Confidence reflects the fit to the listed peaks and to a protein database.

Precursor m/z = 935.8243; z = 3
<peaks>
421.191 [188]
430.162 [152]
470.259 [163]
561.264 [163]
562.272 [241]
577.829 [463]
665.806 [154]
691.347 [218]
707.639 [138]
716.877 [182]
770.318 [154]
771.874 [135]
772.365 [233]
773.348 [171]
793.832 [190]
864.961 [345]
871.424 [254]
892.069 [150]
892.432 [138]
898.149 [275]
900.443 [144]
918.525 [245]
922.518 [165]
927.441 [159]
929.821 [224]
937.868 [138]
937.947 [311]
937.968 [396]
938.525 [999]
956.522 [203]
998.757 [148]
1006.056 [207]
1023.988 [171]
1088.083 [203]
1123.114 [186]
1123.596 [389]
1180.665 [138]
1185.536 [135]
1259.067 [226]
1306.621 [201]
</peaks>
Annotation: y9 at 918.525; y11²⁺ +HV at 577.829; y18²⁺ at 956.522; y19²⁺ +V at 1006.056; y21²⁺ +AY at 1123.114; b6 at 561.264; parent-H2O³⁺ at 929.821
Rank 1: GGDFAIAYVIAHEIGHHVQTLLGTSAK
Probability: 60%
Measured neutral mass: 2804.451 Da

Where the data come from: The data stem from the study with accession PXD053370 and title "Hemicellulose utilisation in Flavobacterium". Sample species: Flavobacterium sp. F52. Recorded for this sample: strain: DSM2064 (UW101); material: whole cells; medium: minimal A medium with xyloglucan. Cleaved with trypsin. Source instrument: Orbitrap Fusion.